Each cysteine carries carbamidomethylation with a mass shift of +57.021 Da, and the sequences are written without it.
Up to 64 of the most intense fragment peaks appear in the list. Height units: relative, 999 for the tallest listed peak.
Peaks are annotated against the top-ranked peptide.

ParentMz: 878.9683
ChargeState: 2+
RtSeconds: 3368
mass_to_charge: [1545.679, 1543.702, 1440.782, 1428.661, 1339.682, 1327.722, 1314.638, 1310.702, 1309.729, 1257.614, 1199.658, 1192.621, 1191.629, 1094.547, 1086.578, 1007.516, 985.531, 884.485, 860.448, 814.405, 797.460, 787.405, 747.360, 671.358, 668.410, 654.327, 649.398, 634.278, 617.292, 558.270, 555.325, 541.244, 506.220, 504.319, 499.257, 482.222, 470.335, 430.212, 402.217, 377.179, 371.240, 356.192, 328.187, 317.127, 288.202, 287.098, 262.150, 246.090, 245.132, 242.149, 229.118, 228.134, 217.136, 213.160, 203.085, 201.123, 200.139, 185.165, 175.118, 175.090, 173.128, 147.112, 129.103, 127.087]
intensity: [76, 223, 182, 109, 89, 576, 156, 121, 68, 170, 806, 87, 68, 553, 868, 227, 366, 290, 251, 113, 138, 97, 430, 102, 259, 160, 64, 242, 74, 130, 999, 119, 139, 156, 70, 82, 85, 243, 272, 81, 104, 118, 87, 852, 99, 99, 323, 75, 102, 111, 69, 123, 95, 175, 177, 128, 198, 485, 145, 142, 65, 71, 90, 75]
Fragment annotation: y1 175.118, y3 371.240, y5 555.325, y6 668.410, y8 884.485, y9 985.531, y10 1086.578, y11 1199.658, y12 1327.722, b2 203.085, b3 317.127, b4 430.212, b5 558.270, b6 671.358, y12-NH3 1310.702, b5-NH3 541.244, b6-NH3 654.327, a2 175.090, a4 402.217, int(NI-CO) 200.139, int(NI) 228.134, int(IQ) 242.149, int(MN) 246.090, int(NIQ) 356.192
Proposed sequence: AMNIQLTTSEIPSPVR (prob. 0.99)
PTMs: none; Calculated monoisotopic mass: 1755.9189 Da; From protein: RRM domain-containing protein (PSYICH_LOCUS11240, A0A9P0GEW9); Protein positions: 178-193; Organism: Psylliodes chrysocephalus; Neutral mass: 1755.922 Da; Residues whose order the peaks leave open: A1-M2, S9-E10, P12-S13, P14-V15

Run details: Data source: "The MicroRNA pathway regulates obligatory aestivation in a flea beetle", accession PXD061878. Sample from Psylliodes chrysocephalus. Sample details: material: whole body, adult females (pool of 4). Peptides were generated by digestion with trypsin. Data were collected with HCD fragmentation on Q Exactive.